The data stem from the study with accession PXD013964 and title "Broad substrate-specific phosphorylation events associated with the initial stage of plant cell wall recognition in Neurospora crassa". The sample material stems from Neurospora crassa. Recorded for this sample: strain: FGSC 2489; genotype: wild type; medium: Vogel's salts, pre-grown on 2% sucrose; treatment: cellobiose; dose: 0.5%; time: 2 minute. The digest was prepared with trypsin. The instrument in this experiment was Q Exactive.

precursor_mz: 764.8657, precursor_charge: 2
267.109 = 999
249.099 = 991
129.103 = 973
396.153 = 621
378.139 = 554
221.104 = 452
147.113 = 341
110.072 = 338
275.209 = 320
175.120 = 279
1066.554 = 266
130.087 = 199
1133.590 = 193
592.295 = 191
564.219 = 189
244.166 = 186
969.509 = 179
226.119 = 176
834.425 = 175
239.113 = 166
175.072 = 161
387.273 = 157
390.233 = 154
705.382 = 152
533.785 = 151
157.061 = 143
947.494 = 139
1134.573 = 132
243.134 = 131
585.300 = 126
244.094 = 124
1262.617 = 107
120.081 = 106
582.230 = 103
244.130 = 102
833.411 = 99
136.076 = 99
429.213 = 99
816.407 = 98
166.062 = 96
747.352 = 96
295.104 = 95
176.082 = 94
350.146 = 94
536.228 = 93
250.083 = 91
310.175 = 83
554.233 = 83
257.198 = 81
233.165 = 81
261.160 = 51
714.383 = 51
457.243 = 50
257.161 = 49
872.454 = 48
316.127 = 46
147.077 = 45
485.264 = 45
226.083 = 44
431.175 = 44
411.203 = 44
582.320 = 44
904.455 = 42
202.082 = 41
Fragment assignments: b2 (267.11), b2-H2O (249.10), y1-H2O (129.10), b3 (396.15), b3-H2O (378.14), y1 (147.11), immonium H (110.07), y2 (275.21), y1-NH3 (130.09), y9 (1133.59), y5 (592.30), b4-H2O (564.22), y7 (834.43), a2 (239.11), y3 (390.23), y6 (705.38), y8 (947.49), internal-IE (243.13), y10 (1262.62), b4 (582.23), internal-DK (244.13), internal-EWI (429.21), y7-H2O (816.41), a4 (554.23), y2-H2O (257.20), internal-EW (316.13), internal-LSDD (431.18), internal-EWI-H2O (411.20)
Proposed sequence: EHEWIELSDDKK
Match probability: 99%
PTMs: none
Chemical formula: C67H101N17O24
Calculated monoisotopic mass: 1527.7205 Da
Mass error: -2.4 ppm
Bonds covered: 9 of 11
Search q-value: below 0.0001
Neutral mass: 1527.717 Da
Residues whose order the peaks leave open: E1-H2, S8-D9